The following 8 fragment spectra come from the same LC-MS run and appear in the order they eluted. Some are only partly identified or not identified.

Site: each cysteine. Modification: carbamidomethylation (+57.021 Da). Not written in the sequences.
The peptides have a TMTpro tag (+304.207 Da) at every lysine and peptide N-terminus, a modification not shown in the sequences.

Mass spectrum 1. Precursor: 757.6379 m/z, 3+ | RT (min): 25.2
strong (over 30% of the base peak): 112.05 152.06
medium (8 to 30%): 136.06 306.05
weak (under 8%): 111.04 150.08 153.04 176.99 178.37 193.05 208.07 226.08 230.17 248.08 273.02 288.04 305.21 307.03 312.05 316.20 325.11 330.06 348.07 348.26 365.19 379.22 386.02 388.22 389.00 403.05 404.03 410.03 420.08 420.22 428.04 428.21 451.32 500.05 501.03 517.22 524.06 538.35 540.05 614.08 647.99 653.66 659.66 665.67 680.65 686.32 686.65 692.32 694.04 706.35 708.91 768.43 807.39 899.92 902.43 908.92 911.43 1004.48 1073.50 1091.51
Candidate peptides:
1. S(+79.97)RTGS(+79.97)ESS(+79.97)QTGASATSGR	0.35
2. SRT(+79.97)GS(+79.97)ESS(+79.97)QTGASATSGR	0.15
3. S(+79.97)RTGS(+79.97)ES(+79.97)SQTGASATSGR	0.10
4. SRT(+79.97)GS(+79.97)ES(+79.97)SQTGASATSGR	0.05
Localization is not certain.
Peak labels (first sequence): 305.21 (cleaved tag); 316.20 (b3-H3PO4++); 365.19 (b3++); 420.22 (y4+); 428.21 (b5-H3PO4++); 706.35 (y8+); 807.39 (y9+); 1004.48 (y11-H3PO4+); 1091.51 (y12-H3PO4+)

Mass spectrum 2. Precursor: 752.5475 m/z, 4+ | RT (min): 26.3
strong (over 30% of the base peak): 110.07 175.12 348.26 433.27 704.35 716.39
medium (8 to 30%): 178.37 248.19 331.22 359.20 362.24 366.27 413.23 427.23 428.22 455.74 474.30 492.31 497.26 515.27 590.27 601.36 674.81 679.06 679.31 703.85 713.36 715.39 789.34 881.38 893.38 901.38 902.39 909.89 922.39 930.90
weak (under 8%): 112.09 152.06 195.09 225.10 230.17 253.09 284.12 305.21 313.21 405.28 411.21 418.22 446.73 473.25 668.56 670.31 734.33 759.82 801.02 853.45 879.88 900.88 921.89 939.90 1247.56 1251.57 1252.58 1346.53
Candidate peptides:
1. GAPADHGPEGSGGERHS(+79.97)DT(+79.97)DS(+79.97)DRR	0.35
2. GAPADHGPEGS(+79.97)GGERHS(+79.97)DTDS(+79.97)DRR	0.30
3. GAPADHGPEGS(+79.97)GGERHSDT(+79.97)DS(+79.97)DRR	0.20
Localization is not certain.
Peak labels (first sequence): 110.07 (immonium H); 112.09 (immonium R-NH3); 175.12 (y1+); 284.12 (int. PAD); 305.21 (cleaved tag); 313.21 (y2-H2O+); 331.22 (y2+); 362.24 (b1+); 405.28 (a2+); 418.22 (b6-H2O++); 427.23 (b6++); 433.27 (b2+); 446.73 (b7-H2O++); 455.74 (b7++); 515.27 (y4-H3PO4+); 601.36 (b4+); 716.39 (b5+); 853.45 (b6+)

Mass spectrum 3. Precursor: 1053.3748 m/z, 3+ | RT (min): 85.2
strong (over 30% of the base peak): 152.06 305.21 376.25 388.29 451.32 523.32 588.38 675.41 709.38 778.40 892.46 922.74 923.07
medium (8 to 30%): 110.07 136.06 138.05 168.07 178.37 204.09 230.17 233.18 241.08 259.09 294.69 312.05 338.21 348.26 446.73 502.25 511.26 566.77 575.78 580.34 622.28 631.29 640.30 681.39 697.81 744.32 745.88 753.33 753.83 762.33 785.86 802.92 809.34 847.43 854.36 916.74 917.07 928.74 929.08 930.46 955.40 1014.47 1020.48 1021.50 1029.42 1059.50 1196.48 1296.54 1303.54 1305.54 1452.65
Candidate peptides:
1. AFGES(+79.97)S(+79.97)T(+79.97)ES(+79.97)DEDEEEGCSHK	0.95
Mods: phosphorylation on S5, phosphorylation on S6, phosphorylation on T7 and phosphorylation on S9
Calculated monoisotopic mass: 3157.1084 Da
Precursor error: -1.8 ppm
Stretches of unproven order: S5-D10, G16-C17
Peak labels: 110.07 (immonium H); 241.08 (int. EE-H2O); 259.09 (int. EE); 294.69 (y2++); 305.21 (cleaved tag); 338.21 (y3++); 348.26 (a1+); 376.25 (b1+); 446.73 (y5++); 451.32 (y1+); 502.25 (y6-H2O++); 511.26 (y6++); 523.32 (b2+); 566.77 (y7-H2O++); 575.78 (y7++); 580.34 (b3+); 588.38 (y2+); 631.29 (y8-H2O++); 640.30 (y8++); 675.41 (y3+); 681.39 (a4+); 697.81 (y9++); 709.38 (b4+); 753.33 (y10-H2O++); 753.83 (y10-H2O++ M+1); 762.33 (y10++); 778.40 (b5-H3PO4+); 854.36 (y12-H3PO4++); 892.46 (y5+); 1021.50 (y6+)

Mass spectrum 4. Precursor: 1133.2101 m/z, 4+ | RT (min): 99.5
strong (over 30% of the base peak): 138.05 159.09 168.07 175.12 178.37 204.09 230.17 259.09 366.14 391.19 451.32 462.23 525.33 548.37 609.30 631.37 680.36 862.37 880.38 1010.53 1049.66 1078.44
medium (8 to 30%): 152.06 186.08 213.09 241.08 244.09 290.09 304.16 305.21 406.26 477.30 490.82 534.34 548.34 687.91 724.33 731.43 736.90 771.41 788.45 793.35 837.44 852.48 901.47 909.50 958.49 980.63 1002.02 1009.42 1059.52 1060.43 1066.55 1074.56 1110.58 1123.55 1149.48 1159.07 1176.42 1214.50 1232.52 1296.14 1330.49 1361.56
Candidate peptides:
1. TAAKS(+79.97)PDLSNQNSDQANEEWET(+79.97)AS(+79.97)ESS(+79.97)DFASER	0.85
2. TAAKS(+79.97)PDLSNQNSDQANEEWET(+79.97)AS(+79.97)ES(+79.97)SDFASER	0.10
Localization is not certain.
Mods: phosphorylation on S5, phosphorylation on T22, phosphorylation on S24 and phosphorylation on S27
Calculated monoisotopic mass: 4528.8157 Da
Precursor error: -1.0 ppm
Stretches of unproven order: S5-D7, S9-N10, S13-D14, N17-S27
Peak labels (first sequence): 159.09 (immonium W); 175.12 (y1+); 213.09 (int. PD); 241.08 (int. EE-H2O); 244.09 (int. DQ); 259.09 (int. EE); 304.16 (y2+); 305.21 (cleaved tag); 391.19 (y3+); 406.26 (b1+); 462.23 (y4+); 477.30 (b2+); 490.82 (b4++); 525.33 (b5-H3PO4++); 548.34 (b3+); 609.30 (y5+); 631.37 (b7-H3PO4++); 680.36 (b7++); 687.91 (b8-H3PO4++); 724.33 (y6+); 731.43 (b9-H3PO4++); 736.90 (b8++); 771.41 (b9-H2O++); 788.45 (b10-H3PO4++); 793.35 (y7-H3PO4+); 837.44 (b10++); 852.48 (b11-H3PO4++); 880.38 (y8-H3PO4+); 901.47 (b11++); 909.50 (b12-H3PO4++); 958.49 (b12++); 980.63 (b4+); 1009.42 (y9-H3PO4+); 1010.53 (b14-H3PO4++); 1049.66 (b5-H3PO4+); 1059.52 (b14++); 1074.56 (b15-H3PO4++); 1123.55 (b15++); 1159.07 (b16++); 1176.42 (y10-H3PO4+); 1296.14 (b19-H3PO4++)

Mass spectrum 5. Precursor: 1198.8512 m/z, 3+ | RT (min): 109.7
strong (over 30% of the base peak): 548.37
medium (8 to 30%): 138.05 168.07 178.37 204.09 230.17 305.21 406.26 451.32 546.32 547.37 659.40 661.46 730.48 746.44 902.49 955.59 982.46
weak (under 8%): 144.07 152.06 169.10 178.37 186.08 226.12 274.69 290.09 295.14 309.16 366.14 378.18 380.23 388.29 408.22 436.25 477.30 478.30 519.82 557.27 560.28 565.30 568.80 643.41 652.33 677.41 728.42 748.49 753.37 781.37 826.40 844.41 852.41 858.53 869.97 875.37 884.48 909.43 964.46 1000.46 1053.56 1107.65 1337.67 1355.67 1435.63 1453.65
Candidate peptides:
1. TASIS(+79.97)SS(+79.97)PSEGTPAVGSYGCT(+79.97)PQS(+79.97)LPK	0.55
2. TASIS(+79.97)S(+79.97)SPSEGTPAVGSYGCT(+79.97)PQS(+79.97)LPK	0.15
3. TASIS(+79.97)SS(+79.97)PSEGTPAVGS(+79.97)YGCTPQS(+79.97)LPK	0.05
4. TASIS(+79.97)SS(+79.97)PSEGT(+79.97)PAVGSYGCTPQS(+79.97)LPK	0.05
Localization is not certain.
Peak labels (first sequence): 169.10 (int. PA); 226.12 (int. PQ); 274.69 (y2++); 305.21 (cleaved tag); 406.26 (b1+); 451.32 (y1+); 477.30 (b2+); 478.30 (y6-H3PO4++); 546.32 (b3-H2O+); 548.37 (y2+); 568.80 (y7-H3PO4++); 659.40 (b4-H2O+); 661.46 (y3+); 677.41 (b4+); 730.48 (y4-H3PO4+); 746.44 (b5-H3PO4+); 826.40 (b5-H2O+); 844.41 (b5+); 858.53 (y5-H3PO4+); 955.59 (y6-H3PO4+); 964.46 (y15-H3PO4++); 1000.46 (b7-H3PO4+); 1053.56 (y6+)

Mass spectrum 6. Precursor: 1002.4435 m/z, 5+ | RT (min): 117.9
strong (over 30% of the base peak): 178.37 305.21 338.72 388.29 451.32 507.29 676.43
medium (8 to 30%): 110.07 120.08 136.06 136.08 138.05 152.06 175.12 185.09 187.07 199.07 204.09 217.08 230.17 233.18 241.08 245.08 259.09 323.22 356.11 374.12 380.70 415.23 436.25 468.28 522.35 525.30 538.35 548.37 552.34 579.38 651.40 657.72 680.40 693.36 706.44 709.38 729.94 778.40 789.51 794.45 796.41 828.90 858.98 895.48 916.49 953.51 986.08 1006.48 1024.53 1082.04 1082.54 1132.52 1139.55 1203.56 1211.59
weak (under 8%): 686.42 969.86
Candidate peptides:
1. MAPPPKEVEEDSEDEEMSEDEDDS(+79.97)S(+79.97)GEEEVVIPQK with an M+1 precursor	0.30
2. MAPPPKEVEEDSEDEEMS(+79.97)EDEDDS(+79.97)SGEEEVVIPQK with an M+1 precursor	0.30
3. MAPPPKEVEEDSEDEEMS(+79.97)EDEDDSS(+79.97)GEEEVVIPQK with an M+1 precursor	0.25
Localization is not certain.
Peak labels (first sequence): 305.21 (cleaved tag); 338.72 (y3++); 356.11 (int. EED-H2O); 374.12 (int. EED); 436.25 (b1+); 451.32 (y1+); 507.29 (b2+); 579.38 (y2+); 676.43 (y3+); 680.40 (b7++); 729.94 (b8++); 789.51 (y4+); 794.45 (b9++); 858.98 (b10++); 916.49 (b11++); 1024.53 (b13++); 1082.04 (b14++); 1082.54 (b14++ M+1)

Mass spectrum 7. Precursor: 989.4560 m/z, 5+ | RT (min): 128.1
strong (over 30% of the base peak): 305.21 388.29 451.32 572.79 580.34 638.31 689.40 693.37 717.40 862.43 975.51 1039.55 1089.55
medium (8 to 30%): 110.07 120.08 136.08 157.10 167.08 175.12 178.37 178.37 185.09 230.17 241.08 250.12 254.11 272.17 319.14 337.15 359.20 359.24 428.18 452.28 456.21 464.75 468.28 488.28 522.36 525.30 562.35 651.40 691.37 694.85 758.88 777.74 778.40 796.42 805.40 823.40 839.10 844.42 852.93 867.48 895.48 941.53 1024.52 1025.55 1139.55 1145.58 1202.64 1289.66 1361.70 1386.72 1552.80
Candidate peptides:
1. FQHPNTDMLQEKPSS(+79.97)PS(+79.97)PMPSSTPS(+79.97)PSLNLGSTEEAIR	0.60
2. FQHPNTDMLQEKPS(+79.97)S(+79.97)PSPMPSSTPS(+79.97)PSLNLGSTEEAIR	0.15
3. FQHPNTDMLQEKPS(+79.97)SPS(+79.97)PMPSSTPS(+79.97)PSLNLGSTEEAIR	0.15
Localization is not certain.
Peak labels (first sequence): 110.07 (immonium H); 120.08 (immonium F); 157.10 (int. PS-CO); 167.08 (int. PS-H2O); 175.12 (y1+); 185.09 (int. PS); 305.21 (cleaved tag); 359.20 (b3++); 359.24 (y3+); 428.18 (int. PNTD); 452.28 (b1+); 464.75 (b5++); 488.28 (y4+); 525.30 (int. PSLNL); 562.35 (int. EK); 572.79 (b7++); 580.34 (b2+); 638.31 (b8++); 689.40 (a3+); 693.37 (b12+++); 694.85 (b9++); 717.40 (b3+); 758.88 (b10++); 805.40 (y7+); 823.40 (b11++); 844.42 (y8-H2O+); 862.43 (y8+); 975.51 (y9+); 1039.55 (b12++); 1089.55 (y10+); 1202.64 (y11+); 1289.66 (y12+); 1386.72 (y13+); 1552.80 (y15-H3PO4+)

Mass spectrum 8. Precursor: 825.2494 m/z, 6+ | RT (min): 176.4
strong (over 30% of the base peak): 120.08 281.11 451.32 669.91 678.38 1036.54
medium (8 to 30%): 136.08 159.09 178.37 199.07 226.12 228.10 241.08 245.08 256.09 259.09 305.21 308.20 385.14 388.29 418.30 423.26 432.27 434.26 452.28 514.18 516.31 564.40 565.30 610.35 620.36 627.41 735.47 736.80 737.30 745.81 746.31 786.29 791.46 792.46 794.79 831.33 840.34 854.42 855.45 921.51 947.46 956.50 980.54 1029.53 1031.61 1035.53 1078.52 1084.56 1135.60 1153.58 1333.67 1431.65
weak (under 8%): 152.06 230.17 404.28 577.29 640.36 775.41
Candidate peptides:
1. FTSSQTQS(+79.97)PT(+79.97)PPKPPS(+79.97)PSFELGLSNFPPLPGAAGNLK	0.60
2. FTSSQTQS(+79.97)PT(+79.97)PPKPPSPS(+79.97)FELGLSNFPPLPGAAGNLK	0.15
3. FTSSQTQS(+79.97)PT(+79.97)PPKPPSPSFELGLS(+79.97)NFPPLPGAAGNLK	0.15
Localization is not certain.
Peak labels (first sequence): 120.08 (immonium F); 226.12 (int. PGA); 305.21 (cleaved tag); 308.20 (int. PPL); 451.32 (y1+); 452.28 (b1+); 516.31 (y8++); 564.40 (y2+); 627.41 (int. PPK); 640.36 (b3+); 669.91 (y11++); 735.47 (y4+); 855.45 (b5+); 956.50 (b6+); 1029.53 (b13-H3PO4++); 1031.61 (y8+); 1078.52 (b13++); 1084.56 (b7+); 1153.58 (b8-H3PO4+); 1431.65 (b10-H3PO4+)

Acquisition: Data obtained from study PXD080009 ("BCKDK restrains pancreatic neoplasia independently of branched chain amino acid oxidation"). Species: Mus musculus. The protease here was trypsin. Acquired on Orbitrap Fusion Lumos with HCD.